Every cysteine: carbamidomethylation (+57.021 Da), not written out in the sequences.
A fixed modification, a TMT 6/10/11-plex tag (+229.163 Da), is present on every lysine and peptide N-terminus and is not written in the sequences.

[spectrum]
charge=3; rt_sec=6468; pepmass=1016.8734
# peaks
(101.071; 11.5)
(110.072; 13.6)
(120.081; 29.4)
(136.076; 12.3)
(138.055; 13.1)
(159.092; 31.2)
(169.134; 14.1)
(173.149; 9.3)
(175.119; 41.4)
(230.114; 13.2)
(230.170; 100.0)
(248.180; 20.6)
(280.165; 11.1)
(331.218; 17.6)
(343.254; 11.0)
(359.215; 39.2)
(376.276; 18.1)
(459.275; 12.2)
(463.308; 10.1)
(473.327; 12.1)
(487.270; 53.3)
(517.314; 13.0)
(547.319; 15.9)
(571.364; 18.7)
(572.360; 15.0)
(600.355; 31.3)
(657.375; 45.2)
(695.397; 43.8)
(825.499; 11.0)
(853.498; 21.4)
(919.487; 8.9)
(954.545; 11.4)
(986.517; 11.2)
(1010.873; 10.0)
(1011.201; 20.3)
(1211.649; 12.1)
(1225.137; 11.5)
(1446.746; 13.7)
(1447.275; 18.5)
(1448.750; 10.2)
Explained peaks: y1 = 175.119, y5 = 547.319, y7^2 = 517.314, y10^2 = 695.397, y13^2 = 919.487, y19^2 = 1225.137, b1 = 359.215, b2 = 487.270, b3 = 600.355, b4 = 657.375, b6 = 853.498, b7 = 954.545, b9 = 1211.649, a1 = 331.218, a2 = 459.275, a3 = 572.360, a6 = 825.499, prec-18^3 = 1010.873, prec-17^3 = 1011.201, internal TQ = 230.114, imm Q = 101.071, imm F = 120.081, imm W = 159.092, tag ion = 230.170
Interpretation: EQLGPVTQEFWDNLEKETASLR
Assignment confidence: 0.99
Modifications: only the fixed ones
Elemental formula: C130[13C]8H216N32[15N]2O43
Precursor error: +0.5 ppm
Matched intensity: 74%
Cleavages seen: 11 of 21
Source protein: Apolipoprotein A-I (APOA1, P15497)
Species: Bos taurus
Neutral mass: 3047.598 Da

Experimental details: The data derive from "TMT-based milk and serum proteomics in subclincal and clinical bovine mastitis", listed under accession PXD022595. The sample was prepared from Bos taurus. Sample details: material: serum. Protease used: trypsin. MS/MS acquired on Q Exactive.